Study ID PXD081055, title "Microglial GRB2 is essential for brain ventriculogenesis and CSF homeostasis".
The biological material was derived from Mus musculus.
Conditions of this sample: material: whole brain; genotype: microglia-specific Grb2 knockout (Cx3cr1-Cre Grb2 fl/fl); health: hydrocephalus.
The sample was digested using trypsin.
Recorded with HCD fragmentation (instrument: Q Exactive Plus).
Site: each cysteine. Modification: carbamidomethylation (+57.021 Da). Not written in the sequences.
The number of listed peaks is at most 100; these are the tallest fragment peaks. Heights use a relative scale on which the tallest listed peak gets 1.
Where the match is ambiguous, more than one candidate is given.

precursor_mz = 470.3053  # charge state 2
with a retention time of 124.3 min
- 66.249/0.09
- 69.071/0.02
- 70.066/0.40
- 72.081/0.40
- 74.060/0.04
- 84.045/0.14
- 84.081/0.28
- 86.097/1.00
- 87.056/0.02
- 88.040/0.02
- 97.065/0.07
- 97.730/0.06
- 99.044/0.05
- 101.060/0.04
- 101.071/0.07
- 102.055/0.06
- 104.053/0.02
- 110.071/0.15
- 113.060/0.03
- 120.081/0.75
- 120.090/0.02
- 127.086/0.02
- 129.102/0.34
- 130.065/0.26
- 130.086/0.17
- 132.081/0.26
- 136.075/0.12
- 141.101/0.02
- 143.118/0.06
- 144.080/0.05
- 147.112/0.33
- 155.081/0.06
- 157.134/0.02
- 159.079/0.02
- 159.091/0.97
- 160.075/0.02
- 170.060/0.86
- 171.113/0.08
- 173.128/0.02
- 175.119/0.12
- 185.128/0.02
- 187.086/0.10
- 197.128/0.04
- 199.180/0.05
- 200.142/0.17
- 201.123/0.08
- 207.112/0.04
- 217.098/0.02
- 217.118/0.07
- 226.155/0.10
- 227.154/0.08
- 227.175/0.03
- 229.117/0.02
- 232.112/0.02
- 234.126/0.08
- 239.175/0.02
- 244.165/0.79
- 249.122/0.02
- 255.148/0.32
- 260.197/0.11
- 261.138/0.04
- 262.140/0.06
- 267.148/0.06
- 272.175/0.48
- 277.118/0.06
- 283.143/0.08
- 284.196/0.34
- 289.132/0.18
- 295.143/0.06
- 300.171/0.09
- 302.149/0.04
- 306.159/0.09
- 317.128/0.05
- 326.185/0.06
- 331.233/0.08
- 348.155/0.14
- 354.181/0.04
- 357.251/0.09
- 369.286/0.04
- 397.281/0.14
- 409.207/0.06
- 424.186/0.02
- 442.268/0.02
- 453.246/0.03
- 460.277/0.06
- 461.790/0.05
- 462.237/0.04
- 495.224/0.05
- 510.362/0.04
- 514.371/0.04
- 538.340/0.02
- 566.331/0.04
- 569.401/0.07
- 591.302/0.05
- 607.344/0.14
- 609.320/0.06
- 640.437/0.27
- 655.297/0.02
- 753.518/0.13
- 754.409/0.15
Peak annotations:
| m/z | ion |
|---|---|
| 70.066 | immonium P |
| 72.081 | immonium V |
| 84.081 | immonium K-NH3 |
| 86.097 | immonium L/I |
| 129.102 | y1-H2O |
| 130.086 | y1-NH3 |
| 147.112 | y1 |
| 159.091 | immonium W |
| 226.155 | y2-H2O |
| 227.154 | y4-NH3++ |
| 244.165 | y2 |
| 272.175 | a2 |
| 284.196 | int(LAV) |
| 300.171 | b2 |
| 357.251 | y3 |
| 397.281 | int(LAVL) |
| 461.790 | prec-NH3++ |
| 569.401 | y5 |
| 640.437 | y6 |
| 753.518 | y7 |
Proposed peptides: {"WLAVLLPK": "99%"}
Calculated monoisotopic mass: 938.5953 Da | Mass error: +0.8 ppm | Bonds covered: 6 of 7 | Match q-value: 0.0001
Probably mixed in: WFFEALK, charge 2, m/z 470.75; its peaks: y2 260.197, y3 331.233, y4 460.277, y5 607.344, y6 754.409